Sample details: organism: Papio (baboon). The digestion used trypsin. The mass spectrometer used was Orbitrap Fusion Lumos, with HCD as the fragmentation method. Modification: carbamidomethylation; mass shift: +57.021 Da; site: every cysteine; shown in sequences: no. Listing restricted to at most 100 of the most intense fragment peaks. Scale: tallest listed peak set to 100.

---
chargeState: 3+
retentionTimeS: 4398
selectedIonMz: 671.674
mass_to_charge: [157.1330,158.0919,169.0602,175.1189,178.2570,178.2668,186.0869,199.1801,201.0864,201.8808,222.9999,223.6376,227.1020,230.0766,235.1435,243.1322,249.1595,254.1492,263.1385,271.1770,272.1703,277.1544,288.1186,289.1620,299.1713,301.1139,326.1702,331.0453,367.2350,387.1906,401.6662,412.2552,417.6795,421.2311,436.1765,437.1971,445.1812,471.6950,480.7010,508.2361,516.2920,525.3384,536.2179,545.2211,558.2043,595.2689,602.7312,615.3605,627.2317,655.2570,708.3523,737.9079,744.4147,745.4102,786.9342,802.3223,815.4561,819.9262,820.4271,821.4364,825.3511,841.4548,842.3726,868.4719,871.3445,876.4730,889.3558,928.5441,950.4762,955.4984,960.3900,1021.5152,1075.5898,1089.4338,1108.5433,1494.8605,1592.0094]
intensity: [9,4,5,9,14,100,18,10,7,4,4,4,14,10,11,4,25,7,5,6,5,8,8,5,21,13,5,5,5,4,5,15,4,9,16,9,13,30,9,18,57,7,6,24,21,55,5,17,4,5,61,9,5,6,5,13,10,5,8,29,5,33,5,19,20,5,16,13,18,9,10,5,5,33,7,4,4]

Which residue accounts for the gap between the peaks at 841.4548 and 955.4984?
Subtraction gives 114.0436, which matches the residue mass of asparagine (N) (114.0429).

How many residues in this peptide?
Residues: 18.

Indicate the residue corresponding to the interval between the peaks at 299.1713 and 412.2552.
The gap comes to 113.0839. The residue that fits is leucine or isoleucine (L/I), residue mass 113.0841.

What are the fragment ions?
175.1189 = y1 +R, 272.1703 = y2 +P, 516.2920 = y4 +PF, 615.3605 = y5 +V, 841.4548 = y7 +PE, 421.2311 = y7++, 955.4984 = y8 +N, 186.0869 = b2 +AN, 299.1713 = b3 +I, 412.2552 = b4 +L, 525.3384 = b5 +I, 169.0602 = b2-NH3, 158.0919 = a2, 271.1770 = a3, 288.1186 = internal TGE, 301.1139 = internal GEN, 326.1702 = internal PEV

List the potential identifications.
1) ANILIMDTGENPEVPFPR, 99%

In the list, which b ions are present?
b2, b3, b4 and b5.

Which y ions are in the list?
y1, y2, y4, y5, y7 and y8.

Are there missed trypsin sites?
There are none.

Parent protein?
V-type proton ATPase subunit a (ATP6V0A1, A0A2I3LMH7, Papio anubis), residues 75 to 92.